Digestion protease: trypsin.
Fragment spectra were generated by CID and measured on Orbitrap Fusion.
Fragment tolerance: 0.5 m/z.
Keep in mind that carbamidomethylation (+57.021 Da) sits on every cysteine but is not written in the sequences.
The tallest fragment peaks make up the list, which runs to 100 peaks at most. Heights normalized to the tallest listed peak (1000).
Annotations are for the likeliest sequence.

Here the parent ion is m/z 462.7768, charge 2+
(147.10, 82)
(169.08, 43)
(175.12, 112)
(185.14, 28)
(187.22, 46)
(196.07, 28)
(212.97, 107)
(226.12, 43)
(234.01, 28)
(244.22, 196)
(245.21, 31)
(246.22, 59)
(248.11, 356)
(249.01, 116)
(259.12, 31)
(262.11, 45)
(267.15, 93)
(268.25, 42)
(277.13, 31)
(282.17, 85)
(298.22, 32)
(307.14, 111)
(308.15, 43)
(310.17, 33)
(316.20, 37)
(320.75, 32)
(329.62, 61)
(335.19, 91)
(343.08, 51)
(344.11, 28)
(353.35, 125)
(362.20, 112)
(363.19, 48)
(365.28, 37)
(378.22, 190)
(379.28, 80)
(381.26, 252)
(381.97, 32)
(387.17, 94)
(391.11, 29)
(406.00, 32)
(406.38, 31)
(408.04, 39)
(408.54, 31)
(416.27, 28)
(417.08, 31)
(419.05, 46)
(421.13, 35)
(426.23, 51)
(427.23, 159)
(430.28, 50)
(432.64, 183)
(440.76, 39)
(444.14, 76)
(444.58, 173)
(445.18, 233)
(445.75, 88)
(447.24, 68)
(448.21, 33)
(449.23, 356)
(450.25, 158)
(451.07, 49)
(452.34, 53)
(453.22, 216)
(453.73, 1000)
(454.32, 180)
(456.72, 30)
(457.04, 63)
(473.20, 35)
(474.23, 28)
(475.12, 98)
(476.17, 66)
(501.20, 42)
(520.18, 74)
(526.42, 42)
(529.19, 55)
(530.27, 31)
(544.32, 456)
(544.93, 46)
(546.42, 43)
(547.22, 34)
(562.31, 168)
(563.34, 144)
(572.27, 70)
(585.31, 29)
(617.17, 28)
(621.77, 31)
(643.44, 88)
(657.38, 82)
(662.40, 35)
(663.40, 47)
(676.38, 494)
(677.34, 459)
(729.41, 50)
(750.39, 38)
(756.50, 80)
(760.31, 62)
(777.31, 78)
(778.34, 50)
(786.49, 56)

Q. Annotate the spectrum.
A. y1 at 147.10, y2 at 262.11, y4 at 447.24, y5 at 544.32, y6 at 643.44, y7 at 756.50, y8++ at 427.23, b2 at 169.08, b3 at 282.17, b4 at 381.26, b7 at 663.40, y2-H2O at 244.22, p-H2O++ at 453.73

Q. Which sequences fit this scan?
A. {"APLVPGKDK": "very high"}

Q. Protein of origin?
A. Protein kinase domain-containing protein (AB1Y20_020725, A0AB34JY93), residues 477 to 485.